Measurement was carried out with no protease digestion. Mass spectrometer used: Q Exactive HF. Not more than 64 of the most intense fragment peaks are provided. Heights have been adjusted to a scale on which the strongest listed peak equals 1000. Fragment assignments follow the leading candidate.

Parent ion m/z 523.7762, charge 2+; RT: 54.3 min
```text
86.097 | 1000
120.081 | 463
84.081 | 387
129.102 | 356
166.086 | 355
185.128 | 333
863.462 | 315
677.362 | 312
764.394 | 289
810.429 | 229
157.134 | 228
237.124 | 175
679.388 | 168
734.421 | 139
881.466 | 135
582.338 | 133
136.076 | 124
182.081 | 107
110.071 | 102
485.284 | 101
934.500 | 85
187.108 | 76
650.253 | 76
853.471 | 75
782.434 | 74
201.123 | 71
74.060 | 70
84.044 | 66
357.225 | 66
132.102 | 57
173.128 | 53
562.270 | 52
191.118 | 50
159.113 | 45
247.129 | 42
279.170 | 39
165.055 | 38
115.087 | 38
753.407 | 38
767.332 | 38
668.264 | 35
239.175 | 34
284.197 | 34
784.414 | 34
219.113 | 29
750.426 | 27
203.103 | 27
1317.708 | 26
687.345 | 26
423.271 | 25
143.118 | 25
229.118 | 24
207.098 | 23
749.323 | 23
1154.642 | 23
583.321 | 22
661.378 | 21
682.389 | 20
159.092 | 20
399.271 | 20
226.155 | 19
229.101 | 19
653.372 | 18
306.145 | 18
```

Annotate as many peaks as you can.
m/z 166.086: y1
m/z 237.124: y2
m/z 562.270: y5
m/z 201.123: b2
m/z 357.225: b3
m/z 485.284: b4
m/z 582.338: b5
m/z 679.388: b6
m/z 810.429: b7
m/z 881.466: b8
m/z 219.113: y2-H2O
m/z 661.378: b6-H2O
m/z 863.462: b8-H2O
m/z 173.128: a2
m/z 782.434: a7
m/z 853.471: a8
m/z 229.101: internal-PM
m/z 84.044: Imm-Q-NH3
m/z 86.097: Imm-L/I
m/z 120.081: Imm-F

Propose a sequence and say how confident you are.
SLRQPPMAF, 99%

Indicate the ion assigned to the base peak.
The ion observed at m/z 86.097 is Imm-L/I. It represents the immonium ion of leucine or isoleucine.

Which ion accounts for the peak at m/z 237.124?
The signal at m/z 237.124 is annotated y2: the last 2 residues (AF), charge 1+.

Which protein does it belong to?
Putative P2Y purinoceptor 10 (P2RY10, O00398, Homo sapiens), residues 224 to 232.